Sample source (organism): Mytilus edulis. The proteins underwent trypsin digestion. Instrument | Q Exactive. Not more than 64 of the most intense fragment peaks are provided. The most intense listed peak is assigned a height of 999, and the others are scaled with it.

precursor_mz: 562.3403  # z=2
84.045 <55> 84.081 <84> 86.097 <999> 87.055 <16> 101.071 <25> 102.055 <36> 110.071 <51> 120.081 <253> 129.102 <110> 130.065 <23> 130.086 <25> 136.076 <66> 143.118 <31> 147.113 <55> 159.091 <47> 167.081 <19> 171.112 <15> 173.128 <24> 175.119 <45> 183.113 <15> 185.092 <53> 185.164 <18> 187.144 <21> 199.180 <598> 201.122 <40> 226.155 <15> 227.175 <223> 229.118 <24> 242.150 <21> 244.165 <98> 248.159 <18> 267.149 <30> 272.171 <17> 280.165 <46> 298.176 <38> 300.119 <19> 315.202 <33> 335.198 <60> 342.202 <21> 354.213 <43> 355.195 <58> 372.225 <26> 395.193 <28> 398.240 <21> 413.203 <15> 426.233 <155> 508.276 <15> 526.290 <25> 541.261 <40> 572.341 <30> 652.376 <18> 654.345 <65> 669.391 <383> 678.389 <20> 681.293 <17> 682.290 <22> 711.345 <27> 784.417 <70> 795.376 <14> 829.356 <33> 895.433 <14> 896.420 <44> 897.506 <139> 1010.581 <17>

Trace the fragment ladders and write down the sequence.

Precursor at m/z 562.3403 and 2+, hence neutral mass 1122.666 Da.

y series read C-terminus first; origin at water plus a proton (19.018):
y1 147.113: +128.095 = K
y2 244.165: +97.052 = P
y3 372.225: +128.060 = Q
y5 572.341: +200.116 = possibly L/I + S, or T + V
y6 669.391: +97.050 = P
y7 784.417: +115.026 = D
y8 897.506: +113.089 = L/I
y9 1010.581: +113.075 = L/I
MH+ - last y ion: 113.09 = L/I

That gives LLLDP[gap 200.116]QPK; these steps do not settle the rest. L = Leu or Ile.

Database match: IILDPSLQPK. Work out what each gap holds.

200.116 = SL (calculated 200.116)
Whole peptide: calculated 1122.665 Da, measured 1122.666.

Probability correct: 0.99
Ion assignments:
84.045,immonium Q-NH3
84.081,immonium K-NH3
86.097,immonium L/I
101.071,immonium Q
129.102,y1-H2O
130.086,y1-NH3
147.113,y1
167.081,int(PS-H2O)
173.128,int(SL-CO)
183.113,int(SL-H2O)
185.092,int(PS)
199.180,a2
201.122,int(SL)
226.155,y2-H2O
227.175,b2
229.118,int(LD)
242.150,int(LQ)
244.165,y2
280.165,int(PSL-H2O)
298.176,int(PSL)
300.119,int(DPS)
335.198,y6++
342.202,int(ILD)
354.213,y3-H2O
355.195,y3-NH3
372.225,y3
413.203,int(LDPS)
426.233,int(PSLQ)
572.341,y5
669.391,y6
784.417,y7
897.506,y8
1010.581,y9